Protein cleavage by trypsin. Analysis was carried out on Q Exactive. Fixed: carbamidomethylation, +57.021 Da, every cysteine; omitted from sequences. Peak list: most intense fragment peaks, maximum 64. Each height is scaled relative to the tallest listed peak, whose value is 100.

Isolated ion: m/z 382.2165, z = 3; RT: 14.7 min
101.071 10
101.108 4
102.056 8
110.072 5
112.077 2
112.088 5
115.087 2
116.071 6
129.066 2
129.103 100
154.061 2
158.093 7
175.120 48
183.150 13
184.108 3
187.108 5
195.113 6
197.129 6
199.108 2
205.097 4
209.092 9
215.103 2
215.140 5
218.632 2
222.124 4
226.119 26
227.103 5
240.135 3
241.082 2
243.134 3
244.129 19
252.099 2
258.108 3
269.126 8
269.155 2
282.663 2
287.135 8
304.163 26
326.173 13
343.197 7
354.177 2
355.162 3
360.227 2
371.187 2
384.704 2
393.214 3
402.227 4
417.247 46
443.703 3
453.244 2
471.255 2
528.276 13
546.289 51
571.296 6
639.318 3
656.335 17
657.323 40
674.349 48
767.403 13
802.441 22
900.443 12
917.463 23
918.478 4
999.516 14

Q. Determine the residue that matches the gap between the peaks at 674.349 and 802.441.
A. The gap is 128.092, which matches lysine (K), residue mass 128.095.

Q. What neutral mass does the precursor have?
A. The value is 1143.628 Da, the product of (m/z − 1.00728) and 3.

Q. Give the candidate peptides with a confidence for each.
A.
  KVDKQEIER [0.99]

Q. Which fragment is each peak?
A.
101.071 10 Imm-Q
101.108 4 a1
102.056 8 Imm-E
110.072 5 none
112.077 2 none
112.088 5 Imm-R-NH3
115.087 2 none
116.071 6 none
129.066 2 none
129.103 100 none
154.061 2 none
158.093 7 y1-NH3
175.120 48 y1
183.150 13 none
184.108 3 none
187.108 5 internal VD-CO
195.113 6 none
197.129 6 none
199.108 2 none
205.097 4 none
209.092 9 none
215.103 2 internal VD
215.140 5 internal EI-CO
218.632 2 none
222.124 4 none
226.119 26 none
227.103 5 none
240.135 3 none
241.082 2 none
243.134 3 internal EI
244.129 19 internal DK
252.099 2 none
258.108 3 internal QE
269.126 8 none
269.155 2 none
282.663 2 none
287.135 8 y2-NH3
304.163 26 y2
326.173 13 b3-NH3
343.197 7 b3
354.177 2 none
355.162 3 none
360.227 2 none
371.187 2 none
384.704 2 none
393.214 3 y6-NH3 2+
402.227 4 none
417.247 46 y3
443.703 3 none
453.244 2 none
471.255 2 internal VDKQ
528.276 13 y4-H2O
546.289 51 y4
571.296 6 none
639.318 3 none
656.335 17 y5-H2O
657.323 40 y5-NH3
674.349 48 y5
767.403 13 none
802.441 22 y6
900.443 12 y7-NH3
917.463 23 y7
918.478 4 none
999.516 14 y8-NH3

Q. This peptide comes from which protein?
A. Putative sugar transporter subunit: ATP-binding component of ABC superfamily transporter (ycjV, A0A0B7H0P6, Treponema phagedenis), residues 105 to 113 (other genes whose proteins hold it: 1).